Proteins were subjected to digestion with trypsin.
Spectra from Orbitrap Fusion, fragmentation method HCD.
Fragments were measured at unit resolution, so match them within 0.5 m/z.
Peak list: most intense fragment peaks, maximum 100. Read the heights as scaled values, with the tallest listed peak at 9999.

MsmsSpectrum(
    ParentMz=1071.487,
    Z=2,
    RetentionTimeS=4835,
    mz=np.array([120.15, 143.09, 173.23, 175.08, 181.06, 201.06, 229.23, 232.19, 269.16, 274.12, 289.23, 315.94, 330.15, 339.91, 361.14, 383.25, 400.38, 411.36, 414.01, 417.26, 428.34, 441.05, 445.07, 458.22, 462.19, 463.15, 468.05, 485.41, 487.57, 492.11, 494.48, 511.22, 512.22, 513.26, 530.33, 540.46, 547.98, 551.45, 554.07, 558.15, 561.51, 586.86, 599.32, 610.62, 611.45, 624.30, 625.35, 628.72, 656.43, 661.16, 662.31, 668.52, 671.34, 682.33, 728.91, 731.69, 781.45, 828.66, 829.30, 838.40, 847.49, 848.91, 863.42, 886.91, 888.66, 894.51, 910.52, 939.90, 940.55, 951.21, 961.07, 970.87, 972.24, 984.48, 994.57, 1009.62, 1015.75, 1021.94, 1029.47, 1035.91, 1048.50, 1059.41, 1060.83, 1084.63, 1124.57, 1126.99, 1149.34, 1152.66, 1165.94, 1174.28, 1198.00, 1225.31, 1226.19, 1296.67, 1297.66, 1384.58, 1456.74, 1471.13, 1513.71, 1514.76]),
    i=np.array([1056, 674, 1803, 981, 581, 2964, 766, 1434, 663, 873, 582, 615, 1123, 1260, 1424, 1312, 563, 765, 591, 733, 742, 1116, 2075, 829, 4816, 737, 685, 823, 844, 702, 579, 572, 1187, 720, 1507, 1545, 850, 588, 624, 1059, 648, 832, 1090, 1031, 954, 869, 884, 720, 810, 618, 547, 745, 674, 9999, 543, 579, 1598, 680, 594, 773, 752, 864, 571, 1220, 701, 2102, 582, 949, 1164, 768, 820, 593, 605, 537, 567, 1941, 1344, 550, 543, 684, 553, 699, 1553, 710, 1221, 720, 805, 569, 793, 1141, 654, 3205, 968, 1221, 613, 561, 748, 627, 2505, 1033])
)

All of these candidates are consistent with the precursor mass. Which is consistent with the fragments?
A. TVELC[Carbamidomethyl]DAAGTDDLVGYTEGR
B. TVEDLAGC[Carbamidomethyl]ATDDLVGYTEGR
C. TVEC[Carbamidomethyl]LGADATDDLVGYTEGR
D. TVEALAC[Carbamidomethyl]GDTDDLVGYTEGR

The answer is B. Matching b and y ions: 13 for A, 20 for B, 15 for C and 13 for D.

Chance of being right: 99%
Labelled peaks:
173.23	a2
175.08	y1
201.06	b2
232.19	y2
330.15	b3
361.14	y3
417.26	a4
462.19	y4
463.15	y4 13C
530.33	a5
558.15	b5
625.35	y5
682.33	y6
728.91	y13++
781.45	y7
894.51	y8
1009.62	y9
1124.57	y10
1296.67	y12
1297.66	y12 13C
1456.74	y13
1513.71	y14
1514.76	y14 13C